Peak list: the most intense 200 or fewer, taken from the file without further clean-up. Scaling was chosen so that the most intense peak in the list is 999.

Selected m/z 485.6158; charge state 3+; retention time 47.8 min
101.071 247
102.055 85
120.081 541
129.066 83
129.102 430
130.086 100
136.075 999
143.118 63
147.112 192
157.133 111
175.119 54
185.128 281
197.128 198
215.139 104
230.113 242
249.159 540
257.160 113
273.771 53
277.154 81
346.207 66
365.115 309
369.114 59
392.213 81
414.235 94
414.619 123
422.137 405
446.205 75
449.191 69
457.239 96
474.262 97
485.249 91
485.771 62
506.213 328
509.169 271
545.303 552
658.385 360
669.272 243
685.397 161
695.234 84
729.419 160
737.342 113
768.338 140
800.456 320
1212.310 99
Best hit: LATQIQAALAQQAK
Posterior probability: 0.99
Competing matches: n/a
PTMs: none
Error: +0.2 ppm
Intensity explained: 35%
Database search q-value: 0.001
Observed mass: 1453.826 Da
Order not shown by the fragments: L1-A2, T3-Q4, I5-Q6, Q12-A13
Marked peaks: {"101.07": "Q immonium", "129.10": "y1-H2O", "130.09": "y1-NH3", "147.11": "y1", "157.13": "a2", "185.13": "b2", "346.21": "y3", "392.21": "y8-NH3++", "414.24": "b4", "457.24": "y4-NH3", "474.26": "y4", "545.30": "y5", "658.39": "y6", "729.42": "y7", "800.46": "y8"}

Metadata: Species sampled: Paramecium tetraurelia. Proteins were subjected to digestion with trypsin. The instrument in this experiment was timsTOF Pro 2.